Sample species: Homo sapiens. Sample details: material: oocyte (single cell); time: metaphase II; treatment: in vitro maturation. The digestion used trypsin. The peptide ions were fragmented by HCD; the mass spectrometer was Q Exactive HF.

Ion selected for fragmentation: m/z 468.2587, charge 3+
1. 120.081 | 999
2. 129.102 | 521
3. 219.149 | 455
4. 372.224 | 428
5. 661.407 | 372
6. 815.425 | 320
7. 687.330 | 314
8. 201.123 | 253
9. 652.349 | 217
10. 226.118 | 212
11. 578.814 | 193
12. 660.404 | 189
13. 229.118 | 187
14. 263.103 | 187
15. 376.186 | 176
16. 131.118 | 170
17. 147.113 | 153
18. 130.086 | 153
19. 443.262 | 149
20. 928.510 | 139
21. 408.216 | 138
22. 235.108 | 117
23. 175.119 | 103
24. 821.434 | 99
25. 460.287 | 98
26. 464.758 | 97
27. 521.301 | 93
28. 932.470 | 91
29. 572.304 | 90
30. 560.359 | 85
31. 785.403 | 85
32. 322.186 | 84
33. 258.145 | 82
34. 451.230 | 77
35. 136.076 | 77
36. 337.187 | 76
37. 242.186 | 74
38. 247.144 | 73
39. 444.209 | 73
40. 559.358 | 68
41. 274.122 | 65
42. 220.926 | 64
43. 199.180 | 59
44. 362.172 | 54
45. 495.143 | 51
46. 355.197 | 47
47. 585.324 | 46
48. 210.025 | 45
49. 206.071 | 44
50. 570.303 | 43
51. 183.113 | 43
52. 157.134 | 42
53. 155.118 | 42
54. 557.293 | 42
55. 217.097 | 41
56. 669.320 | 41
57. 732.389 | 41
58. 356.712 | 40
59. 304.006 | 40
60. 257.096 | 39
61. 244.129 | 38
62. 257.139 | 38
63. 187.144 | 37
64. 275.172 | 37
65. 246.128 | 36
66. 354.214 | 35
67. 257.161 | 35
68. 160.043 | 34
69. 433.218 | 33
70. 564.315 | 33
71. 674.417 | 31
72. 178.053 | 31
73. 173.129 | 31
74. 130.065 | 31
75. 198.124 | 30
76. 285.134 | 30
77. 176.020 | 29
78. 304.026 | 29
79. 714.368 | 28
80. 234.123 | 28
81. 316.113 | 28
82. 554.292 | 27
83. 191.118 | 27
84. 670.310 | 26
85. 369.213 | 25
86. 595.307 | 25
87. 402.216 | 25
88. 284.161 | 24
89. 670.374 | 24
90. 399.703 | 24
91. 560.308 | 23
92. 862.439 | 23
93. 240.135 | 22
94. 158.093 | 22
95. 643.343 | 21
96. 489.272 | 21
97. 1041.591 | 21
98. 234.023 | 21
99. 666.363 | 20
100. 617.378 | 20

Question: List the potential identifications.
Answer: VFDLLKDEAPQK
Confidence: confident

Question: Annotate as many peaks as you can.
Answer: Imm-F (120.081); y1-H2O+ (129.102); y1-NH3+ (130.086); y1+ (147.113); internal PQ-CO (198.124); internal DL-CO (201.123); a2+ (219.149); internal PQ (226.118); internal DL (229.118); internal FD-CO (235.108); internal LK (242.186); internal KD (244.129); b2+ (247.144); y2-H2O+ (257.161); y2-NH3+ (258.145); internal FD (263.103); y2+ (275.172); internal DEA (316.113); y3-H2O+ (354.214); y3-NH3+ (355.197); b3+ (362.172); y3+ (372.224); internal FDL (376.186); y7-NH3++ (399.703); y7++ (408.216); y4+ (443.262); internal KDEA (444.209); y8++ (464.758); internal FDLL (489.272); y9++ (521.301); y5-H2O+ (554.292); y10-NH3++ (570.303); y5+ (572.304); y10++ (578.814); y11-H2O++ (643.343); y11++ (652.349); y6-H2O+ (669.320); y6-NH3+ (670.310); y6+ (687.330); y7+ (815.425); y8+ (928.510); y9+ (1041.591)

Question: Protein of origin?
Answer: Probable bifunctional dTTP/UTP pyrophosphatase/methyltransferase protein (ASMTL, O95671), residues 309 to 320.

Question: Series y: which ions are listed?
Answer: y1, y2, y3, y4, y5, y6, y7, y8, y9, y10 and y11.

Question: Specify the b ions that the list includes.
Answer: b2 and b3.

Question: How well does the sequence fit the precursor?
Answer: Referenced to the computed m/z of 468.2574, the error is +2.8 ppm.